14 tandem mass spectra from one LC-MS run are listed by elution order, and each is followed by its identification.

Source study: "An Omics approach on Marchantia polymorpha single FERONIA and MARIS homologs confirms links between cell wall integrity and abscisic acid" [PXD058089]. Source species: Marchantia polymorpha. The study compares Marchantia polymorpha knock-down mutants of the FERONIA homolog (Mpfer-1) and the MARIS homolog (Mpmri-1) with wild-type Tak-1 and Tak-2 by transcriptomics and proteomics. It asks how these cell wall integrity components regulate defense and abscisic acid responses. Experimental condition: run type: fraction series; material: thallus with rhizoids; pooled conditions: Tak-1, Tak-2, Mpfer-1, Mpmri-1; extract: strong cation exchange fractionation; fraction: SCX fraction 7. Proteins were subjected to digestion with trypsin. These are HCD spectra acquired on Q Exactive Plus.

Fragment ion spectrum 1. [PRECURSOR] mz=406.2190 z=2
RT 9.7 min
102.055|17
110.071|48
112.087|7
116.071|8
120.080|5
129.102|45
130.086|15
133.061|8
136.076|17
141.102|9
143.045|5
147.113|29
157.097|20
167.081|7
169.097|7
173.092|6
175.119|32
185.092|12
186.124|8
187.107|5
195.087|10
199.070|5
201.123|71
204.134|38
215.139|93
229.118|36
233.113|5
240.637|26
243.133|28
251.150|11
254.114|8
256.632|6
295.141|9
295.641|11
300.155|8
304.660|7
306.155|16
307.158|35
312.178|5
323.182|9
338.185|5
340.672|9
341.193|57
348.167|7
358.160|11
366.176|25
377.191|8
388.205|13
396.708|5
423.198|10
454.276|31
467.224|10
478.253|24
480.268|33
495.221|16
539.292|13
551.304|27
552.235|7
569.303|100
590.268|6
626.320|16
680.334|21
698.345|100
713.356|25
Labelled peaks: 147.113 = y1 +K, 204.134 = y2 +G, 341.193 = y3 +H, 454.276 = y4 +L, 569.303 = y5 +D, 698.345 = y6 +E, 243.133 = b2 +LE, 358.160 = b3 +D, 129.102 = y1-H2O, 130.086 = y1-NH3, 186.124 = y2-H2O, 187.107 = y2-NH3, 323.182 = y3-H2O, 680.334 = y6-H2O, 340.672 = y6-H2O 2+, 215.139 = a2, 195.087 = int HG, 201.123 = int DL-CO, 229.118 = int DL, 251.150 = int LH, 366.176 = int DLH, 423.198 = int DLHG, 495.221 = int EDLH, 102.055 = immonium E, 110.071 = immonium H
Possible identities:
1. LEDLHGK (almost certain, 99%)
Calculated mass: 810.4236 Da
Share of listed intensity explained: 63%
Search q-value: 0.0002

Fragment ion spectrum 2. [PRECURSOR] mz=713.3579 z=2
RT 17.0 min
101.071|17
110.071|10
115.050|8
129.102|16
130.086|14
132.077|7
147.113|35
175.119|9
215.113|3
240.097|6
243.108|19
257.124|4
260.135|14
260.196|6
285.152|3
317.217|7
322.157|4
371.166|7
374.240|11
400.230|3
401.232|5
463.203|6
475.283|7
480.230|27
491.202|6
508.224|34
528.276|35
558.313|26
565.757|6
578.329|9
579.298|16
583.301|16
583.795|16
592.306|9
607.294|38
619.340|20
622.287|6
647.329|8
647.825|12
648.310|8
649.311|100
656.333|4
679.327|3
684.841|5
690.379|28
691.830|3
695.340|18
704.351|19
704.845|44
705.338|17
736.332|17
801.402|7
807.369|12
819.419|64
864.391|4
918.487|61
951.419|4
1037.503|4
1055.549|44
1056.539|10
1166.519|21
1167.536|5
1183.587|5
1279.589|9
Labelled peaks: 147.113 = y1 +K, 260.196 = y2 +I, 317.217 = y3 +G, 374.240 = y4 +G, 475.283 = y5 +T, 619.340 = y7 +GS, 690.379 = y8 +A, 819.419 = y9 +E, 918.487 = y10 +V, 1055.549 = y11 +H, 528.276 = y11 2+, 1183.587 = y12 +Q, 592.306 = y12 2+, 656.333 = y13 2+ +Q, 684.841 = y14 2+ +G, 115.050 = b2 +GG, 243.108 = b3 +Q, 371.166 = b4 +Q, 508.224 = b5 +H, 607.294 = b6 +V, 736.332 = b7 +E, 807.369 = b8 +A, 864.391 = b9 +G, 951.419 = b10 +S, 1166.519 = b13 +TGG, 1279.589 = b14 +I, 129.102 = y1-H2O, 130.086 = y1-NH3, 801.402 = y9-H2O, 583.301 = y12-H2O 2+, 583.795 = y12-NH3 2+, 647.329 = y13-H2O 2+, 647.825 = y13-NH3 2+, 491.202 = b5-NH3, 215.113 = a3, 480.230 = a5, 579.298 = a6, 704.351 = precursor-H2O 2+, 704.845 = precursor-NH3 2+, 257.124 = int QQ, 101.071 = immonium Q, 110.071 = immonium H
Possible identities:
1. GGQQHVEAGSTGGIK (almost certain, 99%)
Calculated mass: 1424.7008 Da
Share of listed intensity explained: 73%
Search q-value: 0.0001

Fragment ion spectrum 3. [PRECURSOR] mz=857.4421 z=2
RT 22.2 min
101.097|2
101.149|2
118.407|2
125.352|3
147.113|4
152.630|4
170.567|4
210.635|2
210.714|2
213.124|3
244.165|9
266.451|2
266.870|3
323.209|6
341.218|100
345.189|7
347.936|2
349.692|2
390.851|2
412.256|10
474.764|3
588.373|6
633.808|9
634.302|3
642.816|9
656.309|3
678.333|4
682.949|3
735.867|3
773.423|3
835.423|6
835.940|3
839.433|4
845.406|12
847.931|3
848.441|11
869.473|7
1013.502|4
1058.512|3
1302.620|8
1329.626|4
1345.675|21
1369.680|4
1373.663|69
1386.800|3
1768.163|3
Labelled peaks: 147.113 = y1 +K, 244.165 = y2 +P, 341.218 = y3 +P, 412.256 = y4 +A, 869.473 = y9, 1369.680 = y15, 345.189 = b3 +TSR, 845.406 = b9, 1013.502 = b11 +PA, 1302.620 = b14 +STT, 1373.663 = b15 +A, 735.867 = b16 2+ +P, 323.209 = y3-H2O, 642.816 = b14-H2O 2+, 678.333 = b15-H2O 2+, 1345.675 = a15, 848.441 = precursor-H2O 2+
Possible identities:
1. TSRPSSSAAPASTTAPPK (highly likely, 90%)
Calculated mass: 1712.8693 Da
Share of listed intensity explained: 75%
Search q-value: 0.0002
From protein: Translation initiation factor IF-2, chloroplastic (AXG93_2189s1110, A0A176WQT9)

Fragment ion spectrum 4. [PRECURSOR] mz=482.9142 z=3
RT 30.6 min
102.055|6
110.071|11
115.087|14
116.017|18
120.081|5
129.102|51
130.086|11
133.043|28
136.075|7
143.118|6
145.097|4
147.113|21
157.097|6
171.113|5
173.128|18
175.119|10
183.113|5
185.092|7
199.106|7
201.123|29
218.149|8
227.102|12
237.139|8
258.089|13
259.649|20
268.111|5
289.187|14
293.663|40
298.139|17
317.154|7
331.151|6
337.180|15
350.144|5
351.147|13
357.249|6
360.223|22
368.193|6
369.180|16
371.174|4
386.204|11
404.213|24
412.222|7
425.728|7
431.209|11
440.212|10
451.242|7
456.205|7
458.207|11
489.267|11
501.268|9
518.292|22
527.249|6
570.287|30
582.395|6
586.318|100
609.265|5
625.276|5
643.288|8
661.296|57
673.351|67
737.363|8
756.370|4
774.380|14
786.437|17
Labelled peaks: 147.113 = y1 +K, 218.149 = y2 +A, 289.187 = y3 +A, 145.097 = y3 2+, 360.223 = y4 +A, 489.267 = y5 +E, 586.318 = y6 +P, 293.663 = y6 2+, 673.351 = y7 +S, 337.180 = y7 2+, 786.437 = y8 +I, 440.212 = y13 3+, 404.213 = b4, 501.268 = b5 +P, 661.296 = b6 +C(+57.02), 331.151 = b6 2+, 774.380 = b7 +I, 431.209 = b8 2+ +S, 129.102 = y1-H2O, 130.086 = y1-NH3, 201.123 = y2-NH3, 199.106 = b2-NH3, 386.204 = b4-H2O, 643.288 = b6-H2O, 756.370 = b7-H2O, 157.097 = int SP-CO, 185.092 = int SP, 227.102 = int PE, 258.089 = int PC(+57.02), 298.139 = int PEA, 371.174 = int PC(+57.02)I, 458.207 = int PC(+57.02)IS, 102.055 = immonium E, 133.043 = immonium C(cam)
Possible identities:
1. KSSTPC(+57.02)ISPEAAAK (almost certain, 99%)
Calculated mass: 1445.7184 Da
Share of listed intensity explained: 70%
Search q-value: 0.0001

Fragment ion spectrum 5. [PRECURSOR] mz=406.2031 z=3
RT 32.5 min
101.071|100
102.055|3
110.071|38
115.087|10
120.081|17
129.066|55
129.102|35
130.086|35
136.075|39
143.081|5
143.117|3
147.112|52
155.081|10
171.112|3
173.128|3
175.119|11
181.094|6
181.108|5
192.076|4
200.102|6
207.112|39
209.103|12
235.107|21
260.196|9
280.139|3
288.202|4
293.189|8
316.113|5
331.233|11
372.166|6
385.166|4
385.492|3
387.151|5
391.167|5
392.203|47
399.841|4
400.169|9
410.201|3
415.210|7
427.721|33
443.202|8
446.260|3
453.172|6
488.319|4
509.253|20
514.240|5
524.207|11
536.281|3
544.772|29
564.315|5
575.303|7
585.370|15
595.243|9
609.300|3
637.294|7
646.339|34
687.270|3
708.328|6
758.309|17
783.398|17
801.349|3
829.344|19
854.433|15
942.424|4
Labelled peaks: 147.112 = y1 +K, 260.196 = y2 +I, 331.233 = y3 +A, 446.260 = y4 +D, 575.303 = y5 +E, 646.339 = y6 +A, 783.398 = y7 +H, 392.203 = y7 2+, 854.433 = y8 +A, 427.721 = y8 2+, 509.253 = y9 2+ +Y, 544.772 = y10 2+ +A, 129.066 = b2 +GA, 200.102 = b3 +A, 129.102 = y1-H2O, 130.086 = y1-NH3, 101.071 = a2, 115.087 = int AA-CO, 143.081 = int AA, 181.108 = int AH-CO, 207.112 = int AY-CO, 209.103 = int AH, 235.107 = int AY, 280.139 = int AHA, 316.113 = int AED, 372.166 = int YAH, 387.151 = int AEDA, 443.202 = int AYAH, 453.172 = int HAED, 102.055 = immonium E, 110.071 = immonium H, 136.075 = immonium Y
Possible identities:
1. GAAYAHAEDAIK (almost certain, 99%)
Calculated mass: 1215.5884 Da
Share of listed intensity explained: 77%
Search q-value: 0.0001
From protein: 2-hydroxyacyl-CoA lyase (AXG93_3114s1020, A0A176W849)

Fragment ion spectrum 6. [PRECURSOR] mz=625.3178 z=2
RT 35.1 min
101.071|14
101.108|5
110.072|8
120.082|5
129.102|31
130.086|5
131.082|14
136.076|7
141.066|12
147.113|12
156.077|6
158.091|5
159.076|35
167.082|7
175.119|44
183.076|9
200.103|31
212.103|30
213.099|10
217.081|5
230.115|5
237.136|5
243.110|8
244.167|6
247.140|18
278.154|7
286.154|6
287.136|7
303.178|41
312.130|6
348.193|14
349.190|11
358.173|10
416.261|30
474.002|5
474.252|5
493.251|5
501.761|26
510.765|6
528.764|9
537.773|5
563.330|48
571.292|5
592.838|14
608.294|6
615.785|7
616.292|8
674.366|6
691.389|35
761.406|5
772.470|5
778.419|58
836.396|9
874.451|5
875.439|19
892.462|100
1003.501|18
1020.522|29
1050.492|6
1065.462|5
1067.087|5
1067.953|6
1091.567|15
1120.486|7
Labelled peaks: 175.119 = y1 +R, 303.178 = y2 +Q, 416.261 = y3 +L, 563.330 = y4 +F, 691.389 = y5 +Q, 778.419 = y6 +S, 892.462 = y7 +N, 1020.522 = y8 +Q, 510.765 = y8 2+, 1091.567 = y9 +A, 159.076 = b2 +AS, 230.115 = b3 +A, 358.173 = b4 +Q, 158.091 = y1-NH3, 286.154 = y2-NH3, 674.366 = y5-NH3, 874.451 = y7-H2O, 875.439 = y7-NH3, 1003.501 = y8-NH3, 501.761 = y8-H2O 2+, 537.773 = y9-NH3 2+, 141.066 = b2-H2O, 212.103 = b3-H2O, 131.082 = a2, 200.103 = int AQ, 243.110 = int QN, 287.136 = int SAQ, 101.071 = immonium Q, 120.082 = immonium F
Possible identities:
1. ASAQNSQFLQR (almost certain, 99%)
Calculated mass: 1248.6211 Da
Share of listed intensity explained: 70%
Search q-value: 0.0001
From protein: Uncharacterized protein (AXG93_885s1090, A0A176WCY1)

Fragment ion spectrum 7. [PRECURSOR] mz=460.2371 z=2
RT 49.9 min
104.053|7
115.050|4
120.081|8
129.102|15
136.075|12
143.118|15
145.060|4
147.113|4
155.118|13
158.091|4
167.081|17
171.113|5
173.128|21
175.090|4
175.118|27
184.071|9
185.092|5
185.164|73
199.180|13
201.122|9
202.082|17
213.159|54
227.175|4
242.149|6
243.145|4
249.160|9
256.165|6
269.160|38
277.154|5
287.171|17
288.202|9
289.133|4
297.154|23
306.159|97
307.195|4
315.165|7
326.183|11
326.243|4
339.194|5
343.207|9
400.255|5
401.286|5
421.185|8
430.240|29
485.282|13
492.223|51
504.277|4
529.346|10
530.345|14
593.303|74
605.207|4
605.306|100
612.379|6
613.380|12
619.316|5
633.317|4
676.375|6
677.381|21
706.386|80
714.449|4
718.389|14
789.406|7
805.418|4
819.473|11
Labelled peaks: 175.118 = y1 +R, 306.159 = y2 +M, 421.185 = y3 +D, 492.223 = y4 +A, 605.306 = y5 +I, 718.389 = y6 +I, 805.418 = y7 +S, 115.050 = b2 +GG, 202.082 = b3 +S, 315.165 = b4 +I, 158.091 = y1-NH3, 289.133 = y2-NH3, 184.071 = b3-H2O, 297.154 = b4-H2O, 287.171 = a4, 104.053 = immonium M
Possible identities:
1. GGSIIADMR (almost certain, 99%)
Calculated mass: 918.4593 Da
Share of listed intensity explained: 36%
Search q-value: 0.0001
Probable second peptide in the scan: AGIM(+15.99)QIIR (2+), giving 242.149 = b3, 288.202 = y2, 401.286 = y3, 529.346 = y4, 676.375 = y5

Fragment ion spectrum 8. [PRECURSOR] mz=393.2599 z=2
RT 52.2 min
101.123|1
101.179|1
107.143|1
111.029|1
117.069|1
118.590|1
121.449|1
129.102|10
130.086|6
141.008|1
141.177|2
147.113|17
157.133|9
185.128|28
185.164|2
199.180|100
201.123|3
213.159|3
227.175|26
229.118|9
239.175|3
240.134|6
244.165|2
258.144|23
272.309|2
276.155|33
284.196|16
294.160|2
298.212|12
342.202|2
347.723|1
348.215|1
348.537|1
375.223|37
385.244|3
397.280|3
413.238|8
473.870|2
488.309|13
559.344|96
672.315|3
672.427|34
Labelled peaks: 147.113 = y1 +K, 276.155 = y2 +E, 375.223 = y3 +V, 488.309 = y4 +I, 559.344 = y5 +A, 672.427 = y6 +L, 227.175 = b2 +LL, 298.212 = b3 +A, 129.102 = y1-H2O, 130.086 = y1-NH3, 258.144 = y2-H2O, 199.180 = a2, 157.133 = int LA-CO, 185.128 = int LA, 185.164 = int IV-CO, 201.123 = int VE-CO, 213.159 = int IV, 229.118 = int VE, 284.196 = int AIV, 342.202 = int IVE, 397.280 = int LAIV, 413.238 = int AIVE
Possible identities:
1. LLAIVEK (highly likely, 85%)
2. LLALVEK (less likely, 10%)
The sequence fits with Ile and with Leu.
Calculated mass: 784.5058 Da
Share of listed intensity explained: 93%
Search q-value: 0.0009

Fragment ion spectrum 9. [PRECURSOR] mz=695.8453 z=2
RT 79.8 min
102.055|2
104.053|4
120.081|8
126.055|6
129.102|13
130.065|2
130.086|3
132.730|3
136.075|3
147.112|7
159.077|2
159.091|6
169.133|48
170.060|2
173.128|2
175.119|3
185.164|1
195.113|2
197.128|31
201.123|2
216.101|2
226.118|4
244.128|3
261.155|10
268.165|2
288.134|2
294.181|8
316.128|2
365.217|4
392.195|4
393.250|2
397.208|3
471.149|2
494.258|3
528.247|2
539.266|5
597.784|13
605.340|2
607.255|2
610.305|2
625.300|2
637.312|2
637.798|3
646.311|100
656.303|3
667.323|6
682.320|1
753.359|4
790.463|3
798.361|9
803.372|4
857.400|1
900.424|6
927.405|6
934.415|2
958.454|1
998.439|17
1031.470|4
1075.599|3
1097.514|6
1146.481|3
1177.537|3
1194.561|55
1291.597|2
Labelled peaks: 147.112 = y1 +K, 261.155 = y2 +N, 392.195 = y3 +M, 539.266 = y4 +F, 610.305 = y5 +A, 667.323 = y6 +G, 798.361 = y7 +M, 927.405 = y8 +E, 998.439 = y9 +A, 1097.514 = y10 +V, 1194.561 = y11 +P, 597.784 = y11 2+, 646.311 = y12 2+ +P, 197.128 = b2 +VP, 294.181 = b3 +P, 393.250 = b4 +V, 129.102 = y1-H2O, 130.086 = y1-NH3, 244.128 = y2-NH3, 1177.537 = y11-NH3, 637.798 = y12-NH3 2+, 169.133 = a2, 195.113 = int PP, 268.165 = int PVA, 365.217 = int PPVA, 397.208 = int PVAE, 494.258 = int PPVAE, 528.247 = int PVAEM, 625.300 = int PPVAEM, 102.055 = immonium E, 104.053 = immonium M, 120.081 = immonium F
Possible identities:
1. VPPVAEMGAFMNK (almost certain, 99%)
Calculated mass: 1389.6785 Da
Share of listed intensity explained: 82%
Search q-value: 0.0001

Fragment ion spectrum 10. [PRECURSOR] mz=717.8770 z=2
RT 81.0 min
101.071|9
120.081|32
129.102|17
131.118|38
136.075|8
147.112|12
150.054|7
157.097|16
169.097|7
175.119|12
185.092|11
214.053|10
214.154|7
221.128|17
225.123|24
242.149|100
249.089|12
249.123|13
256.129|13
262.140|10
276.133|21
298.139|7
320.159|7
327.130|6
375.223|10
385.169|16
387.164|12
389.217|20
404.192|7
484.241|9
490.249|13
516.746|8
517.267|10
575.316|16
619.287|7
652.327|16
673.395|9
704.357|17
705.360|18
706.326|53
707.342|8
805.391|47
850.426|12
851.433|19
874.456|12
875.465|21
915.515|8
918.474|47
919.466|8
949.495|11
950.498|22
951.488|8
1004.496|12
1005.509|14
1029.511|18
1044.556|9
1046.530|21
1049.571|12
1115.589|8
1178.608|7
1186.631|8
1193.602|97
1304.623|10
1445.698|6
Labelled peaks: 147.112 = y1 +K, 262.140 = y2 +D, 375.223 = y3 +L, 490.249 = y4 +D, 619.287 = y5 +E, 706.326 = y6 +S, 805.391 = y7 +V, 918.474 = y8 +L, 1046.530 = y9 +Q, 1193.602 = y10 +F, 242.149 = b2 +IQ, 389.217 = b3 +F, 129.102 = y1-H2O, 1029.511 = y9-NH3, 1304.623 = y11-NH3, 652.327 = y11-H2O 2+, 225.123 = b2-NH3, 214.154 = a2, 276.133 = int QF, 404.192 = int QFQ, 101.071 = immonium Q, 120.081 = immonium F
Possible identities:
1. IQFQLVSEDLDK (almost certain, 99%)
Calculated mass: 1433.7402 Da
Share of listed intensity explained: 54%
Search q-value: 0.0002
Probable second peptide in the scan: SPAEVVGFLEEQK (2+), giving 185.092 = b2, 256.129 = b3, 385.169 = b4, 484.241 = b5, 850.426 = y7, 949.495 = y8

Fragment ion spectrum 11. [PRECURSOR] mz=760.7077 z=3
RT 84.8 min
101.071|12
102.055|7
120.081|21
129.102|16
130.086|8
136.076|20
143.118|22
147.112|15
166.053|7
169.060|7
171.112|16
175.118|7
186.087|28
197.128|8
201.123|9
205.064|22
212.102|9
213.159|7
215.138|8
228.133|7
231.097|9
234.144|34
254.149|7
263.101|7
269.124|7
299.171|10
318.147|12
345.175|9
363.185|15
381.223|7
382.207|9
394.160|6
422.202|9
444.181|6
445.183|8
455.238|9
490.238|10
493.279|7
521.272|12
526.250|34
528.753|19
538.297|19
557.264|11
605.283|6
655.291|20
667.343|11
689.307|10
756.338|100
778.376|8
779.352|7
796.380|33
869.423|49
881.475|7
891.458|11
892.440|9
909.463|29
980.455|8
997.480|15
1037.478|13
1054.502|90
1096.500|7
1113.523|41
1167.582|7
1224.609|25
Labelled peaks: 147.112 = y1 +K, 234.144 = y2 +S, 363.185 = y3 +E, 526.250 = y4 +Y, 655.291 = y5 +E, 756.338 = y6 +T, 869.423 = y7 +I, 997.480 = y8 +Q, 1054.502 = y9 +G, 1167.582 = y10 +L, 1224.609 = y11 +G, 171.112 = b2 +LG, 382.207 = b4 +PN, 538.297 = b6 +GV, 667.343 = b7 +E, 796.380 = b8 +E, 909.463 = b9 +I, 1113.523 = b11 +M(+15.99)G, 129.102 = y1-H2O, 130.086 = y1-NH3, 345.175 = y3-H2O, 980.455 = y8-NH3, 490.238 = y8-H2O 2+, 1037.478 = y9-NH3, 422.202 = b5-NH3, 521.272 = b6-NH3, 778.376 = b8-H2O, 779.352 = b8-NH3, 891.458 = b9-H2O, 892.440 = b9-NH3, 1096.500 = b11-NH3, 143.118 = a2, 881.475 = a9, 186.087 = int GQ, 197.128 = int IT-H2O, 205.064 = int M(+15.99)G, 212.102 = int PN, 215.138 = int IT, 228.133 = int GLG, 231.097 = int TE, 269.124 = int GPN, 299.171 = int LGQ, 318.147 = int IM(+15.99)G, 394.160 = int TEY, 101.071 = immonium Q, 102.055 = immonium E, 136.076 = immonium Y
Possible identities:
1. LGPNGVEEIM(+15.99)GLGQITEYESK (almost certain, 99%)
Calculated mass: 2279.0991 Da
Share of listed intensity explained: 85%
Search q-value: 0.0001
From protein: Malate dehydrogenase (AXG93_4905s1040, A0A176VHL4)

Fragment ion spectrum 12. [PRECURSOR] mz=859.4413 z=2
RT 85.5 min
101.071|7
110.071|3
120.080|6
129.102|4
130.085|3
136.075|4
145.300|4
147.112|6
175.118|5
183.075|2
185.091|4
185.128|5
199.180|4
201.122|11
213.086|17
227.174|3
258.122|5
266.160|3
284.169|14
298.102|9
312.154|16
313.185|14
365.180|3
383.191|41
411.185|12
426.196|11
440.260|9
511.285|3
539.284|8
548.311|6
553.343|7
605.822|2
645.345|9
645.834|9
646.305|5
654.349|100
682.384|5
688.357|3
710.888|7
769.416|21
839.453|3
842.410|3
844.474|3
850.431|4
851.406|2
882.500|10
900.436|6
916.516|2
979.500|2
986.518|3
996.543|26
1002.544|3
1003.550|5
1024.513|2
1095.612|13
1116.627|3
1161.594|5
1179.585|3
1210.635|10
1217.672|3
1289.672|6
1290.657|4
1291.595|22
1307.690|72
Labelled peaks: 147.112 = y1 +K, 284.169 = y2 +H, 440.260 = y4 +GV, 553.343 = y5 +L, 682.384 = y6 +E, 769.416 = y7 +S, 882.500 = y8 +L, 996.543 = y9 +N, 1095.612 = y10 +V, 548.311 = y10 2+, 1210.635 = y11 +D, 605.822 = y11 2+, 1307.690 = y12 +P, 654.349 = y12 2+, 710.888 = y13 2+ +I, 183.075 = b2 +(-17.03)-QA, 298.102 = b3 +D, 411.185 = b4 +I, 129.102 = y1-H2O, 130.085 = y1-NH3, 266.160 = y2-H2O, 1289.672 = y12-H2O, 1290.657 = y12-NH3, 645.345 = y12-H2O 2+, 645.834 = y12-NH3 2+, 383.191 = a4, 850.431 = precursor-H2O 2+, 185.091 = int PD-CO, 201.122 = int LS, 213.086 = int PD, 312.154 = int PDV, 426.196 = int PDVN, 101.071 = immonium Q, 110.071 = immonium H
Possible identities:
1. (-17.03)-QADIPDVNLSELGVHK (almost certain, 99%)
Calculated mass: 1716.8683 Da
Share of listed intensity explained: 77%
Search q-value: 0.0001
From protein: Phosphoglucomutase 1, chloroplastic (PGM1, A0A2R6W0K6)

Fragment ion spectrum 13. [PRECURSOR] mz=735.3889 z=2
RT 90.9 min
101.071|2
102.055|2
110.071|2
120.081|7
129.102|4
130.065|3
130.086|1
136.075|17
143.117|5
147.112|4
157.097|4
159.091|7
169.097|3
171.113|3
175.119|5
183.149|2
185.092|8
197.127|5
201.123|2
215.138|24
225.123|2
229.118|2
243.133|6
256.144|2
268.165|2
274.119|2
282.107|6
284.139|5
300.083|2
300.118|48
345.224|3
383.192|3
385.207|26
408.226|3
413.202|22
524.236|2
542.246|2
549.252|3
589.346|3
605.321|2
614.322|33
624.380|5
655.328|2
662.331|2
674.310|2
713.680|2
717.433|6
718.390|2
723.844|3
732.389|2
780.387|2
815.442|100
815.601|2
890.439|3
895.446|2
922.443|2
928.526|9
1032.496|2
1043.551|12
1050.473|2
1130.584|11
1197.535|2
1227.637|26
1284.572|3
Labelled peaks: 175.119 = y1 +R, 345.224 = y3 +GL, 589.346 = y5 +ML, 718.390 = y6 +E, 815.442 = y7 +P, 408.226 = y7 2+, 928.526 = y8 +I, 1043.551 = y9 +D, 1130.584 = y10 +S, 1227.637 = y11 +P, 614.322 = y11 2+, 243.133 = b2 +EI, 542.246 = b5 +PSD, 655.328 = b6 +I, 605.321 = y11-H2O 2+, 225.123 = b2-H2O, 524.236 = b5-H2O, 102.055 = a1, 215.138 = a2, 143.117 = int LG-CO, 157.097 = int PS-CO, 171.113 = int LG, 185.092 = int PS, 201.123 = int DI-CO, 229.118 = int DI, 282.107 = int PSD-H2O, 300.118 = int PSD, 413.202 = int IPSD
Possible identities:
1. EIPSDIPEMLGLR (almost certain, 99%)
Calculated mass: 1468.7596 Da
Share of listed intensity explained: 71%
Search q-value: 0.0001

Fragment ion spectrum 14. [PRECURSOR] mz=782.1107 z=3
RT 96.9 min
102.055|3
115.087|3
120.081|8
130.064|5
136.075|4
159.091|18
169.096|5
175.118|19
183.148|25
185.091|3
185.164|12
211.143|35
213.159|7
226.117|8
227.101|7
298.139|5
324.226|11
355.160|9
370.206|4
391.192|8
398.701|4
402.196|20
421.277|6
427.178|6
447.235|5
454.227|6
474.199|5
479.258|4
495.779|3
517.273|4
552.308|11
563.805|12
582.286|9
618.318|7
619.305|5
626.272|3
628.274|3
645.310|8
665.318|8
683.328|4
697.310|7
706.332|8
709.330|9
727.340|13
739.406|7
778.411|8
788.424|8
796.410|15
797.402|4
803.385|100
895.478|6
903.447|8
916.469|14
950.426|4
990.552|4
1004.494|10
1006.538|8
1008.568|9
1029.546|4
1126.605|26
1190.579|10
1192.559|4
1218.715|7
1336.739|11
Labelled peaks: 175.118 = y1 +R, 391.192 = y3 +TD, 619.305 = y5 +LD, 706.332 = y6 +S, 803.385 = y7 +P, 402.196 = y7 2+, 916.469 = y8 +L, 1029.546 = y9 +L, 1126.605 = y10 +P, 563.805 = y10 2+, 1336.739 = y12 +PL, 213.159 = b2 +LV, 895.478 = b8, 1008.568 = b9 +L, 990.552 = b9-H2O, 185.164 = a2, 183.148 = int LP-CO, 185.091 = int PS, 211.143 = int LP, 227.101 = int PE, 324.226 = int LPL, 355.160 = int PEQ, 421.277 = int LPLP, 454.227 = int VPEQ, 582.286 = int PEQVQ, 683.328 = int PEQVQT, 102.055 = immonium E
Possible identities:
1. LVPEQVQTLPLPLLPSLDTDR (almost certain, 99%)
Calculated mass: 2343.3050 Da
Share of listed intensity explained: 60%
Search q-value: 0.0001
From protein: C2 domain-containing protein (AXG93_3810s1000, A0A176VE83)